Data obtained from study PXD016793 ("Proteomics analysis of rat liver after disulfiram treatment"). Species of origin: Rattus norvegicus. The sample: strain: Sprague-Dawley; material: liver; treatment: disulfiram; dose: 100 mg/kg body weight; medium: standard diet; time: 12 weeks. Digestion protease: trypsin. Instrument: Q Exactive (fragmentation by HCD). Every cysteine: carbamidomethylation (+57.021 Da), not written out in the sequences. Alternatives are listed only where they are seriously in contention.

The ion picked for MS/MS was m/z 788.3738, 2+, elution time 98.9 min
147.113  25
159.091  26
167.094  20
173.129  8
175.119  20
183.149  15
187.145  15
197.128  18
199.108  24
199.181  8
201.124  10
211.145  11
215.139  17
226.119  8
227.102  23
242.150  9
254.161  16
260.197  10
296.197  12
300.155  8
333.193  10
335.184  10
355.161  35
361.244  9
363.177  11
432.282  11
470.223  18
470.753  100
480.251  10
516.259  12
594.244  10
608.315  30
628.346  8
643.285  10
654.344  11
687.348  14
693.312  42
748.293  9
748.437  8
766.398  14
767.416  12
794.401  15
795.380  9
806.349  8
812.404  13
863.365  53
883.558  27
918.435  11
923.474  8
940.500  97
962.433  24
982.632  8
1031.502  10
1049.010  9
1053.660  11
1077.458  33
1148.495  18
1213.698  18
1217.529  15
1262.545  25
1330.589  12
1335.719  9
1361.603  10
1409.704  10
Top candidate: LTVNADVGYYSW(+31.99)R (0.85); alternatively none of these (0.15)
Calculated monoisotopic mass: 1574.7365 Da
Mass error: -2.2 ppm
Intensity explained: 25%
Protein match: StAR-related lipid transfer domain containing 10 (Stard10, Q5BJN1)
Residues: 183-195
Species: Rattus norvegicus
Observed mass: 1574.733 Da
Order not fixed by the main ion series: L1-T2, Y10-W12
Fragment ions: 175.119 (y1 +R), 643.285 (y4 +YSW(+31.99)), 806.349 (y5 +Y), 863.365 (y6 +G), 962.433 (y7 +V), 1077.458 (y8 +D), 1148.495 (y9 +A), 1262.545 (y10 +N), 1361.603 (y11 +V), 215.139 (b2 +LT), 197.128 (b2-H2O), 296.197 (b3-H2O), 187.145 (a2), 159.091 (immonium W)